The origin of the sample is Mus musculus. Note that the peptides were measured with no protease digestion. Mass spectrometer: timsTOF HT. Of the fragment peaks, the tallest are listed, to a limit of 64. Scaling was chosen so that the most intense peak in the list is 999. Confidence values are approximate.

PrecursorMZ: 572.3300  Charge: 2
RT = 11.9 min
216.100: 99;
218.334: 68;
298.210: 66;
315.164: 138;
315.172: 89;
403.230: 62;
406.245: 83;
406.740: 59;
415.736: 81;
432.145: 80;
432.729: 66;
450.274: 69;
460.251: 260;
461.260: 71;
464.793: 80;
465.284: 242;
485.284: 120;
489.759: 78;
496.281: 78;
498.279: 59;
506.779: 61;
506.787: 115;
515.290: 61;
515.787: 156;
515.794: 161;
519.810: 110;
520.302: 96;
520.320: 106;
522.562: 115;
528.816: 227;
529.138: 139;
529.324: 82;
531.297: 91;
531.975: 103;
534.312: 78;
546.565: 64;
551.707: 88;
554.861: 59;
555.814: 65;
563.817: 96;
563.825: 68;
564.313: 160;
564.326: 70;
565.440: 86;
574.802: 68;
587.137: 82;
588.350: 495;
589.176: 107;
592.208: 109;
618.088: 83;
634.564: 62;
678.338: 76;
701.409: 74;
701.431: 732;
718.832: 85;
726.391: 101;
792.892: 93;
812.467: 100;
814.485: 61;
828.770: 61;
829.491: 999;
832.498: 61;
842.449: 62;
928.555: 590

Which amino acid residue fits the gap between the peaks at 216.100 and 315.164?
The gap amounts to 99.064; the matching residue is valine (V) at residue mass 99.068.

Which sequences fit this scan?
SQVQLKGRDL
Assignment confidence: 0.99

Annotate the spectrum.
y3 403.230, y4 460.251, y5 588.350, y6 701.431, y7 829.491, y8 928.555, y9++ 528.816, b2 216.100, b3 315.164, b9++ 506.779, y7-NH3 812.467, y7-H2O++ 406.245, y7-NH3++ 406.740, y9-H2O++ 519.810, y9-NH3++ 520.302, p-NH3++ 563.817

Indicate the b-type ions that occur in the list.
b2, b3 and b9.

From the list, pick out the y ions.
y3, y4, y5, y6, y7, y8 and y9.